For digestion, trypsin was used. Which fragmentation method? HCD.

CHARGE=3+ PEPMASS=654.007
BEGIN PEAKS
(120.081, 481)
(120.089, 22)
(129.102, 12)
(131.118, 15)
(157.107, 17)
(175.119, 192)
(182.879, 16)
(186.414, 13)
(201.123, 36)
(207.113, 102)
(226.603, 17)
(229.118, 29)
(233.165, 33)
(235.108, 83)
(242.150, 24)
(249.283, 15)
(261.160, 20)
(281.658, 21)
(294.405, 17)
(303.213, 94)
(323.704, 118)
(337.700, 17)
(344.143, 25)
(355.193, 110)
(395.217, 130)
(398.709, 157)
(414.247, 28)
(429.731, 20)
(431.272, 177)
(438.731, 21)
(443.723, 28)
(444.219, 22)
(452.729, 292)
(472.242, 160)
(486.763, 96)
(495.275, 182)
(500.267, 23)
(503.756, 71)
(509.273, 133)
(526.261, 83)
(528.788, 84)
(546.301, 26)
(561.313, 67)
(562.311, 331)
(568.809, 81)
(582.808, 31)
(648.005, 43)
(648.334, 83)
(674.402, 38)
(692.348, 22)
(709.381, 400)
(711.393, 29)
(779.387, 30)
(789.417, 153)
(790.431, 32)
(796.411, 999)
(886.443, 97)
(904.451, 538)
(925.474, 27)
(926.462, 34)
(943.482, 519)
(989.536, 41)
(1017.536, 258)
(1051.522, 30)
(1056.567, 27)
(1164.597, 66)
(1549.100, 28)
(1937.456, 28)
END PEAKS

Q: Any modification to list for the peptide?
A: Negative.

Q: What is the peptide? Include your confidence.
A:
#1 RKEFLDDLFSFMQKR | 99%

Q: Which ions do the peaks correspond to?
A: 175.12 y1, 303.21 y2, 431.27 y3, 562.31 y4, 281.66 y4++, 709.38 y5, 355.19 y5++, 796.41 y6, 398.71 y6++, 943.48 y7, 472.24 y7++, 1056.57 y8, 528.79 y8++, 414.25 b3, 561.31 b4, 674.40 b5, 337.70 b5++, 789.42 b6, 395.22 b6++, 904.45 b7, 452.73 b7++, 1017.54 b8, 509.27 b8++, 1164.60 b9, 582.81 b9++, 157.11 y1-H2O, 692.35 y5-NH3, 779.39 y6-NH3, 925.47 y7-H2O, 926.46 y7-NH3, 886.44 b7-H2O, 443.72 b7-H2O++, 444.22 b7-NH3++, 500.27 b8-H2O++, 989.54 a8, 648.01 parent-H2O+++, 648.33 parent-NH3+++, 201.12 internal LD-CO, 207.11 internal FS-CO, 229.12 internal LD, 233.17 internal FL-CO, 235.11 internal FS, 261.16 internal FL, 344.14 internal LDD, 120.08 F immonium

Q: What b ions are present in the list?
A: b3, b4, b5, b6, b7, b8 and b9.

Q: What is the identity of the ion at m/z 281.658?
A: m/z 281.658 corresponds to y4++, i.e. the last 4 residues (MQKR), charge 2+.